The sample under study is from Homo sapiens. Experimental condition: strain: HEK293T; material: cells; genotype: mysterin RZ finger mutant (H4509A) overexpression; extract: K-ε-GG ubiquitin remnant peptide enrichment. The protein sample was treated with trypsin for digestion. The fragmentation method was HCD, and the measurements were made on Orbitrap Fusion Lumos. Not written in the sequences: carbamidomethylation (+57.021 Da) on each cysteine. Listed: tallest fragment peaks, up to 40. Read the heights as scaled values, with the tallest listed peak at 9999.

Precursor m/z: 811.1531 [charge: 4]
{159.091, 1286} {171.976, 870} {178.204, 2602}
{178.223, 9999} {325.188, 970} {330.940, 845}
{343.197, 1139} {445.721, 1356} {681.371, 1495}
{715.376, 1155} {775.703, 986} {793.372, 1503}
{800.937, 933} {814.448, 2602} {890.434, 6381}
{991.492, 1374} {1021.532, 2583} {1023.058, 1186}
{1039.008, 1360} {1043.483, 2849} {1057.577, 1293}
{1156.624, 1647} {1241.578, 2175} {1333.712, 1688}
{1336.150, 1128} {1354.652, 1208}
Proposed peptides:
1) AGLTPK(+114.04)FIDVPTLCEMLSYTPSSSK(+114.04)DR, probability 0.40
2) something else, probability 0.60
Interpreted peaks: 325.19 b4-H2O, 343.20 b4, 445.72 y7++, 715.38 int PK(+114.04)FID, 793.37 y6, 814.45 int PK(+114.04)FIDV, 890.43 y7, 991.49 y8, 1043.48 y17++, 1057.58 b9, 1156.62 b10, 1241.58 y10, 1354.65 y11